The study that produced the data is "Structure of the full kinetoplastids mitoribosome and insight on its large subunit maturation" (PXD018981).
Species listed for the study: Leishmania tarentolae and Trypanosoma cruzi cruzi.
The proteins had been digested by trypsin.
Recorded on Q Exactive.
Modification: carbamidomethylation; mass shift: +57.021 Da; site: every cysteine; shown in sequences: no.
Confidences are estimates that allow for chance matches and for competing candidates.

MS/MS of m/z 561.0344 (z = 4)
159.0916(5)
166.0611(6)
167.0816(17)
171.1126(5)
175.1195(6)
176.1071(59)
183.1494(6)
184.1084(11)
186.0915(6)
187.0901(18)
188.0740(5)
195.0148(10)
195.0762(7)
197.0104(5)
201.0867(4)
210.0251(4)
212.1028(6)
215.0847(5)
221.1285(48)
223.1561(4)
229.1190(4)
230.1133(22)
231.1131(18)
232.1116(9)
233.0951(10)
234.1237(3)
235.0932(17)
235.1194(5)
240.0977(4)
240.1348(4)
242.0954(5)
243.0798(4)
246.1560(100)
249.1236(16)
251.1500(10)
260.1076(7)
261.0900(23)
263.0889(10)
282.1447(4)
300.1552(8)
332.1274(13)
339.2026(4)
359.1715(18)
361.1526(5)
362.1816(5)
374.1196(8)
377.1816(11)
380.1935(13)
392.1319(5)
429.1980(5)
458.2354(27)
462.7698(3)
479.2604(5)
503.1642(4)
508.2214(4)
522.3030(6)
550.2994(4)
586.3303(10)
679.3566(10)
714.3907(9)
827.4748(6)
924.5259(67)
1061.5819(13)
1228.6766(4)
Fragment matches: 175.1195 (y1) | 246.1560 (y2) | 458.2354 (y4) | 586.3303 (y5) | 714.3907 (y6) | 827.4748 (y7) | 924.5259 (y8) | 462.7698 (y8(2+)) | 1061.5819 (y9) | 249.1236 (b2) | 377.1816 (b3) | 508.2214 (b4) | 231.1131 (b2-H2O) | 359.1715 (b3-H2O) | 221.1285 (a2) | 171.1126 (AV internal) | 201.0867 (EA internal) | 212.1028 (TQ-H2O internal) | 223.1561 (IH-CO internal) | 229.1190 (VE internal) | 230.1133 (TQ internal) | 232.1116 (QM-CO internal) | 233.0951 (ME-CO internal) | 235.0932 (MM-CO internal) | 235.1194 (HP internal) | 243.0798 (ME-H2O internal) | 251.1500 (IH internal) | 260.1076 (QM internal) | 261.0900 (ME internal) | 263.0889 (MM internal) | 282.1447 (EAV-H2O internal) | 300.1552 (EAV internal) | 332.1274 (MEA internal) | 339.2026 (PLQ internal) | 361.1526 (TQM internal) | 362.1816 (EIH-H2O internal) | 374.1196 (MME-H2O internal) | 380.1935 (EIH internal) | 392.1319 (MME internal) | 429.1980 (EAVE internal) | 479.2604 (VEIH internal)
Interpretation: FTQMMEAVEIHPLQKPDAR [secure, 99%]
Precursor mass error: +0.1 ppm
Share of listed intensity explained: 74%
Bonds covered: 11 of 18
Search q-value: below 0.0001
Source protein: Uncharacterized protein (LtaPh_3224700, A0A640KQ02)
Residues: 258-276
Precursor neutral mass: 2240.108 Da